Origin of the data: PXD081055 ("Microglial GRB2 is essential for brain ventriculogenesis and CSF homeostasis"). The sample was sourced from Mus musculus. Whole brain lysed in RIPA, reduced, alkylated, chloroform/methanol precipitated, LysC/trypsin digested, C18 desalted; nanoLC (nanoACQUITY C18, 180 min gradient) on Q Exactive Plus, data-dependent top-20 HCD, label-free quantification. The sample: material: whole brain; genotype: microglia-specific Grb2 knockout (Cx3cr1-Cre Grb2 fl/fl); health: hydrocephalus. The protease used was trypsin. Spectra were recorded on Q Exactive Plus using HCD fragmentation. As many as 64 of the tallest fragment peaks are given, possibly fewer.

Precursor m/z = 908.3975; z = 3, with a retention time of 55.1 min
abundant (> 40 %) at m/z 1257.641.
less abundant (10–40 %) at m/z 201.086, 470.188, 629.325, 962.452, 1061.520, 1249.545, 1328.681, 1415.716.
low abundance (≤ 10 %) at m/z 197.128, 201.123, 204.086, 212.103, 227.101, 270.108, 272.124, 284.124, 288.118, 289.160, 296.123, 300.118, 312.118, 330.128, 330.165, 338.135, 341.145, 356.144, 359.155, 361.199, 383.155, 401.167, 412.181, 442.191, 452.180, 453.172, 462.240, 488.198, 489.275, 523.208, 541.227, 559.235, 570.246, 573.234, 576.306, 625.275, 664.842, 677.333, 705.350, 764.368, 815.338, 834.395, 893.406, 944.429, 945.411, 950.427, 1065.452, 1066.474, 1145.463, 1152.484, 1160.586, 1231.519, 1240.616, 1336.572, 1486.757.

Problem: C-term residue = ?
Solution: R, that is, arginine.

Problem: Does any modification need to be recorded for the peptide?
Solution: Negative.

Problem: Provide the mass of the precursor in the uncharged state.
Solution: That works out to 2722.171 Da: (m/z − 1.00728) × 3.

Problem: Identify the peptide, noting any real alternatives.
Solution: SLEPESQQSSAENSPSDGESSQTWR (0.99)

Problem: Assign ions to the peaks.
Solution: 201.123 [b2] | 330.165 [b3] | 361.199 [y2] | 462.240 [y3] | 625.275 [y11++] | 677.333 [y5] | 764.368 [y6] | 893.406 [y7] | 950.427 [y8] | 1065.452 [y9] | 1152.484 [y10] | 1231.519 [y11-H2O] | 1249.545 [y11] | 1336.572 [y12]
Probable co-eluting peptide: EAEASAPVVQEESSINR [z=2] - 201.086 [b2] | 289.160 [y2] | 330.128 [b3] | 401.167 [b4] | 488.198 [b5] | 489.275 [y4] | 559.235 [b6] | 576.306 [y5] | 705.350 [y6] | 834.395 [y7] | 962.452 [y8] | 1061.520 [y9] | 1160.586 [y10] | 1257.641 [y11] | 1328.681 [y12] | 1415.716 [y13]